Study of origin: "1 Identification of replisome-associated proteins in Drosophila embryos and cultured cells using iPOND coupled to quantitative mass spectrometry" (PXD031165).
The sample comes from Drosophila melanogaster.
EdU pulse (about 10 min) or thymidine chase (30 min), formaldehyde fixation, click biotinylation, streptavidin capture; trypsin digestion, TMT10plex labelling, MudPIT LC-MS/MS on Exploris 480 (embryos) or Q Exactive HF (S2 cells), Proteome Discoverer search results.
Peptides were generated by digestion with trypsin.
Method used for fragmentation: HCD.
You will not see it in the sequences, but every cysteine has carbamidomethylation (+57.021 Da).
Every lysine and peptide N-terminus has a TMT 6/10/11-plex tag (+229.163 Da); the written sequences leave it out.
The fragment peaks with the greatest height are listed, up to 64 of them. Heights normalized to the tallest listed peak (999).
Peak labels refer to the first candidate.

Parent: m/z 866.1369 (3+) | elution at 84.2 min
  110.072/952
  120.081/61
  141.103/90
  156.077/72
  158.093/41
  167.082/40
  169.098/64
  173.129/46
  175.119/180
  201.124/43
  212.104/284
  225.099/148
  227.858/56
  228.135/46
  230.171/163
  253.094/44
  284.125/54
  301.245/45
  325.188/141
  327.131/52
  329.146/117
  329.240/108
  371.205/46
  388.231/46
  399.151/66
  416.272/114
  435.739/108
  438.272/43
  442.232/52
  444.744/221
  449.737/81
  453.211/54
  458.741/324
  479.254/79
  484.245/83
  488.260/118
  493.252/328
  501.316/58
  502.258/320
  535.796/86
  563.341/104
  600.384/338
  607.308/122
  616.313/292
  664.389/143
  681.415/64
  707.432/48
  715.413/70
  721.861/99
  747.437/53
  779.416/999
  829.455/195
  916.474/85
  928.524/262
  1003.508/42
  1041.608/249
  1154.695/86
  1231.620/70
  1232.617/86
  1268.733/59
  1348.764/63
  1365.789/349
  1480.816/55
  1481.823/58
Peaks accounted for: y1 175.119; y3 388.231; y4 501.316; y5 600.384; y6 715.413; y7 829.455; y8 928.524; y9 1041.608; y10 1154.695; y11 1268.733; y12 1365.789; y13 1480.816; b1 329.240; b2 416.272; b3 563.341; b4 664.389; b5 779.416; b6 916.474; b6++ 458.741; b7 1003.508; b7++ 502.258; b9 1231.620; b9++ 616.313; b11++ 721.861; y1-NH3 158.093; y3-NH3 371.205; y12-NH3 1348.764; b6-H2O++ 449.737; b7-H2O++ 493.252; b9-H2O++ 607.308; a1 301.245; SI-CO internal 173.129; SI internal 201.124; PN internal 212.104; HS internal 225.099; NL internal 228.135; DH internal 253.094; PNL internal 325.188; DPN internal 327.131; VND internal 329.146; PNLL internal 438.272; LVND internal 442.232; DHSI internal 453.211; imm(H) 110.072; imm(F) 120.081; whole tag 230.171; b9 isotope 1232.617; y13 isotope 1481.823
Top candidate: VSFTDHSIDPNLLVNDVINVR [almost certain]
PTMs: only the fixed ones
Calculated monoisotopic mass: 2595.3860 Da
Mass error: +1.1 ppm
Cleavages seen: 19 of 20
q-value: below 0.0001
Source protein: Cysteine--tRNA ligase (CysRS-m, Q7K3P0)
Residues: 476-496
Taxon: Drosophila melanogaster